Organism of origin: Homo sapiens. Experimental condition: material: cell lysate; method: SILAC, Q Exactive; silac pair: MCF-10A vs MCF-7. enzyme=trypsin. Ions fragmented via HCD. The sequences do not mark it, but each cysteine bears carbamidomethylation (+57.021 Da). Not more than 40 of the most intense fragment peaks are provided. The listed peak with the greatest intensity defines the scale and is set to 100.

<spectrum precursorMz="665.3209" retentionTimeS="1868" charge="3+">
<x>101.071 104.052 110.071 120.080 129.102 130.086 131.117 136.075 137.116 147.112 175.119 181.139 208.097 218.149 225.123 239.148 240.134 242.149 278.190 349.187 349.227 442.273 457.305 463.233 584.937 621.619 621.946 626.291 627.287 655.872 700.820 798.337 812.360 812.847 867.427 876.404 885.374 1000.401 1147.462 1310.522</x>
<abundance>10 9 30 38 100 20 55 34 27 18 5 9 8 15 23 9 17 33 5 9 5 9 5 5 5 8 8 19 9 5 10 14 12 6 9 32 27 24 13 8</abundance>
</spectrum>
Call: LQKGQKYFDSGDYNMAK picked at isotope +1 (prob. 90%)
Mods: none | Formula: C88H133N23O28S | Share of listed intensity explained: 68% | Backbone bonds with an ion: 13 of 16 | Order taken from the database: G4-K6, G11-D12
Assigned peaks: 147.11 [y1], 218.15 [y2], 349.19 [y3], 463.23 [y4], 626.29 [y5], 798.34 [y7], 885.37 [y8], 1000.40 [y9], 1147.46 [y10], 1310.52 [y11], 812.36 [y14(2+)], 876.40 [y15(2+)], 627.29 [y16(3+)], 242.15 [b2], 129.10 [y1-H2O], 130.09 [y1-NH3], 225.12 [b2-NH3], 442.27 [internal-KGQK], 101.07 [Imm-Q], 104.05 [Imm-M], 120.08 [Imm-F], 136.08 [Imm-Y]